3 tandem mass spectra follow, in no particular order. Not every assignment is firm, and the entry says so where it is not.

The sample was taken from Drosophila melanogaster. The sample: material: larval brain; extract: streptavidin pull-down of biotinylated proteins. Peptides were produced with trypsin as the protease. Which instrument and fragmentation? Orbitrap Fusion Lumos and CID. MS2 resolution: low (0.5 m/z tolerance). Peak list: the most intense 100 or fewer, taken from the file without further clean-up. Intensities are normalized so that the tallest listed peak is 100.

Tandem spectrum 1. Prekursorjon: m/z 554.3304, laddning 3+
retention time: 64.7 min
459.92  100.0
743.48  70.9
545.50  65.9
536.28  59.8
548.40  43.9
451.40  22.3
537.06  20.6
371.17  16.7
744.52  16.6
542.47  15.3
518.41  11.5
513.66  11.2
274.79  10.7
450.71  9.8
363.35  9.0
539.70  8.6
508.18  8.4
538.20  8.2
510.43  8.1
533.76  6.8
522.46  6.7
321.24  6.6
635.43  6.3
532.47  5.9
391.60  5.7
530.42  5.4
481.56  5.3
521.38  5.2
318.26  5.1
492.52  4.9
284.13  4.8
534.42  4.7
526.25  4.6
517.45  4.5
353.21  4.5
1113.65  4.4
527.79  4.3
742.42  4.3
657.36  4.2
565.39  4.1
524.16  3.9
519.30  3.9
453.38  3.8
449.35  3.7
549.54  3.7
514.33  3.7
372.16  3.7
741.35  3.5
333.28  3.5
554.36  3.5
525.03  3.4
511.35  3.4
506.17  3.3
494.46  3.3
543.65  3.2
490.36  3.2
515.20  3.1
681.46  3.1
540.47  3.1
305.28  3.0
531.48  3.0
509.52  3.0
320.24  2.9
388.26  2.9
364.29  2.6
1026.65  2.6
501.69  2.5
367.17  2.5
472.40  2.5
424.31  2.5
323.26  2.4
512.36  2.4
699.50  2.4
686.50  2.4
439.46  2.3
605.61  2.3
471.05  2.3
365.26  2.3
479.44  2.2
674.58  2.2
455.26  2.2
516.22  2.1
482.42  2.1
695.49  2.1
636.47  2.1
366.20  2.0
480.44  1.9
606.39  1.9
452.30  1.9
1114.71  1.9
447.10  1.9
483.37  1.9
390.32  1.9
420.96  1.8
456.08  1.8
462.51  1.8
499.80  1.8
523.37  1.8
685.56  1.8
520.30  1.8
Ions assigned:
ion	m/z
y1	451.40
y2	548.40
y2++	274.79
y3	635.43
y6++	459.92
b4	743.48
b7	1026.65
b7++	513.66
b8	1113.65
y2-H2O	530.42
y6-H2O++	450.71
y1 isotope	452.30
y2 isotope	549.54
y3 isotope	636.47
b4 isotope	744.52
b8 isotope	1114.71
Rank 1: [TMTpro]-IDPIPGESPK[TMTpro]
Confidence in the match: 75%
Competing matches: something else - 25%
Precursor neutral mass: 1659.969 Da

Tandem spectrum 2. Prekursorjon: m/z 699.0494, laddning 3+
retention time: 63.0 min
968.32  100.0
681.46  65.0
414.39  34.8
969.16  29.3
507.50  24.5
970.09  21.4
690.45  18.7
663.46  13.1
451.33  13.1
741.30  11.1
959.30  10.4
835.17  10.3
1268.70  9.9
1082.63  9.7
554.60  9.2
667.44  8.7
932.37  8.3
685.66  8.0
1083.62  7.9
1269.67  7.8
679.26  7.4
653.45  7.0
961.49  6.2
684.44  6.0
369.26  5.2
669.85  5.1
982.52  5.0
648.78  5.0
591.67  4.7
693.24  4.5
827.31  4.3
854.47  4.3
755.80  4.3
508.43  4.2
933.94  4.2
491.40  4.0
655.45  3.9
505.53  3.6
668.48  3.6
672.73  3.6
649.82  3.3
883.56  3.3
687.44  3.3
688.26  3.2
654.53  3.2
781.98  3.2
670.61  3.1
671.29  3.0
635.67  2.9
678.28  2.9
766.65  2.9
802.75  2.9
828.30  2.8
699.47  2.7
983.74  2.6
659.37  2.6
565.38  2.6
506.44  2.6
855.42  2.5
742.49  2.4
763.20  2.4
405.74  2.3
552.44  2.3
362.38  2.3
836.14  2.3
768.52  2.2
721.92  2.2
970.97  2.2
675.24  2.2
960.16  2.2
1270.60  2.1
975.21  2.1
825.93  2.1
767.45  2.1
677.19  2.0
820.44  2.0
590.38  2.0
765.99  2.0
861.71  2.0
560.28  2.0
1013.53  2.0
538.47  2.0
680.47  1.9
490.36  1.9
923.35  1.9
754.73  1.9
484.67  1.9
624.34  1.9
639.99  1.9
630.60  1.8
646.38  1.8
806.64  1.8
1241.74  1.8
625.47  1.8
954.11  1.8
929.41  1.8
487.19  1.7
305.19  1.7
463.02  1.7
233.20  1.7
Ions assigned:
ion	m/z
y4++	414.39
y6++	507.50
y8	1241.74
b1	362.38
b2	491.40
b4	741.30
b5	854.47
b7	1082.63
b9	1268.70
b10++	663.46
b4 isotope	742.49
b5 isotope	855.42
b7 isotope	1083.62
b9 isotope	1269.67
Rank 1: [TMTpro]-GEYSLIDADGYK[TMTpro]R
Confidence in the match: 70%
Competing matches: something else - 30%
Precursor neutral mass: 2094.126 Da

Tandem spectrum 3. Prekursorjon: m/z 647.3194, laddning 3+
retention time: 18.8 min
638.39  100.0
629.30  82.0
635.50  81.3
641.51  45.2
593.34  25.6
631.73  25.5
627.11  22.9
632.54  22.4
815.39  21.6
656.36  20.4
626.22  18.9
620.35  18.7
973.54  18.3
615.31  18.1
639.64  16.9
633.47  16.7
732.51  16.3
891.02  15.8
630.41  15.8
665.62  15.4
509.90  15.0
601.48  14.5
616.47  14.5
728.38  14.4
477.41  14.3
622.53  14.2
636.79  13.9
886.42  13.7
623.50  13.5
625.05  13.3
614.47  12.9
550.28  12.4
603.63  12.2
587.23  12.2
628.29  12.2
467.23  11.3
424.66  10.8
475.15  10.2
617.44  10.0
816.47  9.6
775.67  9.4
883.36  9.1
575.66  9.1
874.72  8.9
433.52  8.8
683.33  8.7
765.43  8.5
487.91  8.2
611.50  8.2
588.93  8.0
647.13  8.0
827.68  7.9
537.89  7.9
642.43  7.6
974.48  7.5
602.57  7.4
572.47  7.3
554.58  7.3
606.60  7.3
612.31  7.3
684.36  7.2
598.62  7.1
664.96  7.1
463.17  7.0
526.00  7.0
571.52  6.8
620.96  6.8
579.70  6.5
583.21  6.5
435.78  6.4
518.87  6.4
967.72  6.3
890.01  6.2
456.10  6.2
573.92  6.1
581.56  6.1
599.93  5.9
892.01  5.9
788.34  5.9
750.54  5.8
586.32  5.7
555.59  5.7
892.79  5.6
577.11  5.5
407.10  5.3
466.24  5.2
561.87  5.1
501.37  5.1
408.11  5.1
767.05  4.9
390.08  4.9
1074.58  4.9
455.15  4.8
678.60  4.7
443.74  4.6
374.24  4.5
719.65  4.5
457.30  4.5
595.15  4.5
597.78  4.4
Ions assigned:
ion	m/z
y4	477.41
y5	614.47
y6	728.38
y7	815.39
y8	886.42
y9	973.54
y10	1074.58
b3	550.28
b5	765.43
b12++	732.51
precursor-H2O+++	641.51
y7 isotope	816.47
y9 isotope	974.48
Rank 1: [TMTpro]-TSGTNTTSASNHSSQR
Confidence in the match: 95%
Competing matches: nothing close
Molecular formula: C69[13C]7H127N25[15N]2O32; Intensity explained: 16%; Precursor neutral mass: 1938.936 Da